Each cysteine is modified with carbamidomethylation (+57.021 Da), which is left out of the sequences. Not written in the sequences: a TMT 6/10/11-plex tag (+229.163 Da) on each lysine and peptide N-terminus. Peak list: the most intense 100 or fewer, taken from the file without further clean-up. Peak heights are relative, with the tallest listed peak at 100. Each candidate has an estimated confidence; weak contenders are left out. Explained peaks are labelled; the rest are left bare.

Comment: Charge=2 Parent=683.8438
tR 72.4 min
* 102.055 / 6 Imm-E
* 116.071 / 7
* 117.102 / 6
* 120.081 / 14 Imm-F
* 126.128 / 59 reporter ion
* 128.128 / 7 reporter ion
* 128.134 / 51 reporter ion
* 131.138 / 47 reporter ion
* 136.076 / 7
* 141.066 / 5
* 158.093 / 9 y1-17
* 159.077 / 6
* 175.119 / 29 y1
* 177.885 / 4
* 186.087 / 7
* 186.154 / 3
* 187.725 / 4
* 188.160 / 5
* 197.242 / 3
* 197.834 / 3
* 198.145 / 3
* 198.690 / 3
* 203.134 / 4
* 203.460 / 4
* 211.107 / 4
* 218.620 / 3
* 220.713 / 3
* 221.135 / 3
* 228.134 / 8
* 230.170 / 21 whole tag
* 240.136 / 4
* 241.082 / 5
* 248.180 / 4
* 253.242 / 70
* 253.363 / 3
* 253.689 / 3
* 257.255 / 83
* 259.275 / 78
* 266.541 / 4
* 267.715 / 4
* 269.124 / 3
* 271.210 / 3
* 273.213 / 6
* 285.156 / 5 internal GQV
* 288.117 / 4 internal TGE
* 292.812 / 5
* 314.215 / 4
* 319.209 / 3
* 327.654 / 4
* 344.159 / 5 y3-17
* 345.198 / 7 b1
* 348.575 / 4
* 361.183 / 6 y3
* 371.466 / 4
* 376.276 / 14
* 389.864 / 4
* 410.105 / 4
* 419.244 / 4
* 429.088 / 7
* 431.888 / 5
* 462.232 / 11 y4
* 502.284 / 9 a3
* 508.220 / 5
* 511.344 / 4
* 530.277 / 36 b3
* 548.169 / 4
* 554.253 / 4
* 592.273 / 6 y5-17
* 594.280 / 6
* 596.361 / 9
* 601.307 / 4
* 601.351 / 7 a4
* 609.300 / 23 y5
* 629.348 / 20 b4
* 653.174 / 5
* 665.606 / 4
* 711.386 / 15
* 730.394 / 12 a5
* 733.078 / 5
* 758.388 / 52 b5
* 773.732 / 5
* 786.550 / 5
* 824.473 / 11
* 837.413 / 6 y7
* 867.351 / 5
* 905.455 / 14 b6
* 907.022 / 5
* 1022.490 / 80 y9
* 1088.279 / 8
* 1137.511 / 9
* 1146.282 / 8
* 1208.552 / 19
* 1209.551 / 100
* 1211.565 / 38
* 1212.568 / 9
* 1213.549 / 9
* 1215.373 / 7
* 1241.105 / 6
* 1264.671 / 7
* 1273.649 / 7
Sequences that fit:
  DGQVEFTGER	99%
Modifications: only the fixed ones; Formula: C55[13C]4H92N15[15N]O21; Calculated mass: 1365.6727 Da; Backbone bonds with an ion: 7 of 9; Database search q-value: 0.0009; From protein: Alkylglycerone-phosphate synthase (MGAL_10B028680, A0A8B6D7H3); Protein positions: 68-77; Residues the ladder does not order: G2-Q3, G8-E9

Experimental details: Organism of origin: Mytilus galloprovincialis. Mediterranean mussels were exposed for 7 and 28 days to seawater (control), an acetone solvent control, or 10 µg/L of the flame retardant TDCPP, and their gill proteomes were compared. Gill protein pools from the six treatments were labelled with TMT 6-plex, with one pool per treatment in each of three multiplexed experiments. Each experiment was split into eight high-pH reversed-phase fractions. Recorded for this sample: run type: fraction series; material: gills; mixed conditions: control, solvent control (acetone) and TDCPP 10 µg/L at 7 and 28 days; extract: high pH reversed-phase peptide fraction; fraction: fraction 1. Protein cleavage by trypsin. The mass spectrometer used for acquisition was LTQ Orbitrap Elite.